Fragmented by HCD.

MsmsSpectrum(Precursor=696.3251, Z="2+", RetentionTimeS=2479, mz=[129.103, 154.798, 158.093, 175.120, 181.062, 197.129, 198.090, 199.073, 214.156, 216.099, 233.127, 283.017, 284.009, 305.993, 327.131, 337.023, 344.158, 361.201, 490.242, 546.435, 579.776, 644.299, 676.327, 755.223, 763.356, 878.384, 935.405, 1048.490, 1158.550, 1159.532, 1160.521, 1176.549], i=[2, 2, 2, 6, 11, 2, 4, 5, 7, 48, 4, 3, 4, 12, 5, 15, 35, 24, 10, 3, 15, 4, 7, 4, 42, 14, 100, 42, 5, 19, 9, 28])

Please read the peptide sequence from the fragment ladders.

Neutral precursor mass: 1390.636 Da, from m/z 696.3251 at charge 2+.

Series: y; read from: C-terminus; start: water plus a proton (19.018):
y1 175.120: +156.102 = R
y2 361.201: +186.081 = W
y3 490.242: +129.041 = E
y4 676.327: +186.085 = W
y5 763.356: +87.029 = S
y6 878.384: +115.028 = D
y7 935.405: +57.021 = G
y8 1048.490: +113.085 = L/I
y9 1176.549: +128.059 = Q
Remaining mass between the last y ion and MH+: 215.09 = a gap (could be N + T, or Q + S, in either order)

b-ion series, N-terminus onward, starting at 1.007 (a proton):
b2 216.099: +215.092 = a gap (could be N + T, or Q + S, in either order)
b3 344.158: +128.059 = Q

What the steps support is [gap 215.092]QLGDSWEWR; they leave the rest open. L = Leu or Ile.

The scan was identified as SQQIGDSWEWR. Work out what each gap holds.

The gap of 215.092 is SQ, calculated 215.091.
Whole peptide: calculated 1390.627 Da, measured 1390.636.

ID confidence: 99%
Peak labels: 935.405 is y7, 216.099 is b2, 763.356 is y5, 1048.490 is y8, 344.158 is b3, 1176.549 is y9, 361.201 is y2, 1159.532 is y9-NH3, 579.776 is y9-H2O 2+, 878.384 is y6, 490.242 is y3, 676.327 is y4, 175.120 is y1, 199.073 is b2-NH3, 327.131 is b3-NH3, 644.299 is y10-NH3 2+, 198.090 is b2-H2O, 158.093 is y1-NH3